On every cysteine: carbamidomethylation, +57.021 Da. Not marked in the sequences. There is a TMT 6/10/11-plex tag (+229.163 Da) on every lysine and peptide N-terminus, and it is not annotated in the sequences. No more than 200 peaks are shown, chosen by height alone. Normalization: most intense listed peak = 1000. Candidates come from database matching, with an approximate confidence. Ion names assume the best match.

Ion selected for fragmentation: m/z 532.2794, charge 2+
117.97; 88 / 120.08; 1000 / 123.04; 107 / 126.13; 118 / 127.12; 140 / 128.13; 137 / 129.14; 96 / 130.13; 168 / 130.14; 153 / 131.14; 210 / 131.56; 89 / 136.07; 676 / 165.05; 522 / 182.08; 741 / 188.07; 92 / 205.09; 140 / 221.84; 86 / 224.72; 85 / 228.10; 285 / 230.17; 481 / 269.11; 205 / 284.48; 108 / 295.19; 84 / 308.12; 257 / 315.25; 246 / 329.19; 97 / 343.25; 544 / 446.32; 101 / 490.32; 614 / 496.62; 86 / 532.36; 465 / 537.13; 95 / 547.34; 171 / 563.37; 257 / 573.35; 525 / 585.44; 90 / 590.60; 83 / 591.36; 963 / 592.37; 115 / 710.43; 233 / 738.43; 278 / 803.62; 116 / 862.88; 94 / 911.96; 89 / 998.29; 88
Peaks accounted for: 120.08 = immonium F; 591.36 = b3; 182.08 = y1; 136.07 = immonium Y; 490.32 = b2; 343.25 = b1; 573.35 = b3-H2O; 230.17 = cleaved tag; 738.43 = b4; 308.12 = y3-H2O; 563.37 = a3; 315.25 = a1; 710.43 = a4; 131.14 = reporter ion; 269.11 = y2; 130.13 = reporter ion; 130.14 = reporter ion; 127.12 = reporter ion; 205.09 = int(FG); 128.13 = reporter ion; 126.13 = reporter ion; 592.37 = b3 isotope; 129.14 = reporter ion
Candidates, best first:
1. IFTFGSY (confidence 99%)
Modified residues: only the fixed ones
Formula: C50[13C]4H75N8[15N]O13
Monoisotopic mass: 1062.5589 Da
Precursor neutral mass: 1062.544 Da
Order not shown by the fragments: none

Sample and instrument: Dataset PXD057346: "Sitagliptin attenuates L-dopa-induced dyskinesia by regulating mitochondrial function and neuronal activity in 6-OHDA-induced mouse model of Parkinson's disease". The sample was obtained from Mus musculus. Sample details: run type: fraction series; material: striatum; mixed conditions: vehicle + L-dopa and sitagliptin + L-dopa; fraction: fraction 07. The digest was prepared with trypsin. Instrument: Orbitrap Exploris 240, HCD.